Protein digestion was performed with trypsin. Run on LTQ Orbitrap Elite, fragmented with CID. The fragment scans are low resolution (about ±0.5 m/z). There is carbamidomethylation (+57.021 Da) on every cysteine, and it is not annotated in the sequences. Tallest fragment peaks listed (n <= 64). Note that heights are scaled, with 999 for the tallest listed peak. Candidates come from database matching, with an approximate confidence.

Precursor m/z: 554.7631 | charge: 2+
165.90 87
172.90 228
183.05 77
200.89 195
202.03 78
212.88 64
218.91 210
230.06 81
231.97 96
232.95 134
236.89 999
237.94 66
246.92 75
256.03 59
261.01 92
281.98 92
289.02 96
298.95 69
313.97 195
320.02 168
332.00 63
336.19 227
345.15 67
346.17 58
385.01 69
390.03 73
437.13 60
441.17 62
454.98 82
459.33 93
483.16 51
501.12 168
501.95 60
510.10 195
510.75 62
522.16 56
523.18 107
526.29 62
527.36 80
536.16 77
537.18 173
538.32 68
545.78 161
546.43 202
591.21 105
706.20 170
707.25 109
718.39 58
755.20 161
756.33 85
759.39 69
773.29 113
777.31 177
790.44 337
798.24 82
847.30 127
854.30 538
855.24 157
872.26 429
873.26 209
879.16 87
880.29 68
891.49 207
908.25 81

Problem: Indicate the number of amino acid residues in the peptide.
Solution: A total of 10 residues.

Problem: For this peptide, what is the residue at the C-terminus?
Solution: A = alanine.

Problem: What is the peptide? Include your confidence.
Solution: EAMADRVVM[Oxidation]A
Confidence in the match: 99%

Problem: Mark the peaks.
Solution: 172.90 a2 | 183.05 b2-H2O | 200.89 b2 | 218.91 y2-H2O | 236.89 y2 | 313.97 b3-H2O | 332.00 b3 | 336.19 y3 | 385.01 b4-H2O | 545.78 precursor-H2O++ | 591.21 y5 | 706.20 y6 | 755.20 b7-H2O | 756.33 b7-H2O isotope | 759.39 y7-H2O | 773.29 b7 | 777.31 y7 | 854.30 b8-H2O | 872.26 b8 | 873.26 b8 isotope | 908.25 y8

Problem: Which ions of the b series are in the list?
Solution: b2, b3, b7 and b8.